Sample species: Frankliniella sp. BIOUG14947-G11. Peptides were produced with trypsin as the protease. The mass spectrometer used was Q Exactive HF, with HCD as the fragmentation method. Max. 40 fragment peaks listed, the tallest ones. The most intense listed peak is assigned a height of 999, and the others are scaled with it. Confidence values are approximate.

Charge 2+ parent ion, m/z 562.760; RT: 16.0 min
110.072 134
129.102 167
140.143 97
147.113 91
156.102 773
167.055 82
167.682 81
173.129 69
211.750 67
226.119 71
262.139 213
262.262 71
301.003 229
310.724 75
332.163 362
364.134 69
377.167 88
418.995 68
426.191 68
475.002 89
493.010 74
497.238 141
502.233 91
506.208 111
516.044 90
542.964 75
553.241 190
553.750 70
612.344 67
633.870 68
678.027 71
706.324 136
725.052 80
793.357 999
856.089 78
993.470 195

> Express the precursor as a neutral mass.
Taking the proton mass 1.00728 off the m/z and then multiplying by 2 gives 1123.505 Da.

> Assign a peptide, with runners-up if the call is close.
MK(+72.02)STVEDDK - 0.90

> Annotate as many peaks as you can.
129.102 y1-H2O | 147.113 y1 | 262.139 y2 | 332.163 b2 | 377.167 y3 | 497.238 y8++ | 502.233 b4-H2O | 506.208 y4 | 553.750 p-H2O++ | 706.324 y6 | 793.357 y7 | 993.470 y8

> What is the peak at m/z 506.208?
m/z 506.208 is identified as y4, representing the last 4 residues (EDDK), charge 1+.

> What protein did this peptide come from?
Heat shock 70 kDa protein cognate 4 (LOC113213145, A0A6J1T8A0, Frankliniella occidentalis), residues 548 to 556 (not unique: other genes encoding it, 4).

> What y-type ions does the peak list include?
y1, y2, y3, y4, y6, y7 and y8.